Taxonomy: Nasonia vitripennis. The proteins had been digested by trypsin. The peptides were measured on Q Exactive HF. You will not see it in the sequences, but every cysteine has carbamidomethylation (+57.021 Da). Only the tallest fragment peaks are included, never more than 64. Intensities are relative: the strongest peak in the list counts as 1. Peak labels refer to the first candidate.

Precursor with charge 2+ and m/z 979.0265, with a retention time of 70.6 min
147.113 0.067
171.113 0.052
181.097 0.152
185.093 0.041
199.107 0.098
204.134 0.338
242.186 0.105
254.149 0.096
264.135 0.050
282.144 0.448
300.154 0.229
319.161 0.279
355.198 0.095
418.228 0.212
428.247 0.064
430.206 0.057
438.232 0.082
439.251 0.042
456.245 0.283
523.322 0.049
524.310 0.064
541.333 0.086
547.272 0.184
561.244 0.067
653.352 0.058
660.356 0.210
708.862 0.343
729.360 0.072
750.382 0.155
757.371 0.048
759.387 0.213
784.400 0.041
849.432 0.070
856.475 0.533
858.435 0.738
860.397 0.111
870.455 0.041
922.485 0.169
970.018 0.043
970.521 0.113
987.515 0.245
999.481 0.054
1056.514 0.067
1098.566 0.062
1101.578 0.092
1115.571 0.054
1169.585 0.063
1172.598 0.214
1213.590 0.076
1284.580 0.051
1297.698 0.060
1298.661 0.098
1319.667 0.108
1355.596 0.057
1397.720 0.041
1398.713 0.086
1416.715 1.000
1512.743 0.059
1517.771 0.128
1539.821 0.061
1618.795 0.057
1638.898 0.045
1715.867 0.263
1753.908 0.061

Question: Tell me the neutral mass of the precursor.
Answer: M = (m/z − 1.00728) × 2 = 1956.038 Da.

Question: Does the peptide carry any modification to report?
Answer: No, there is none to report.

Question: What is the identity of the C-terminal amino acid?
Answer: It is lysine (K).

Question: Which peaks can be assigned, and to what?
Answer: 147.113 -> y(1); 204.134 -> y(2); 319.161 -> y(3); 418.228 -> y(4); 547.272 -> y(5); 660.356 -> y(6); 856.475 -> y(8); 987.515 -> y(9); 1115.571 -> y(10); 1172.598 -> y(11); 1319.667 -> y(12); 1416.715 -> y(13); 708.862 -> y(13)++; 1517.771 -> y(14); 759.387 -> y(14)++; 1618.795 -> y(15); 1715.867 -> y(16); 858.435 -> y(16)++; 922.485 -> y(17)++; 242.186 -> b(2); 541.333 -> b(5); 1101.578 -> b(10); 1297.698 -> b(12); 1539.821 -> b(14); 1638.898 -> b(15); 1753.908 -> b(16); 1398.713 -> y(13)-H2O; 750.382 -> y(14)-H2O++; 849.432 -> y(16)-H2O++; 523.322 -> b(5)-H2O; 524.310 -> b(5)-NH3; 970.018 -> p-H2O++; 171.113 -> int. PT-CO; 181.097 -> int. PT-H2O; 199.107 -> int. PT; 282.144 -> int. PTT-H2O; 300.154 -> int. PTT; 428.247 -> int. KPTT; 430.206 -> int. PFGQ; 439.251 -> int. PVLE; 561.244 -> int. PFGQM; 653.352 -> int. PVLEVD

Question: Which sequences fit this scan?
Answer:
1. IKPTTPFGQMPVLEVDGK (confident, 99%)

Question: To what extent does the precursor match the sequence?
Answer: The m/z calculates to 979.0268, so the error is -0.3 ppm.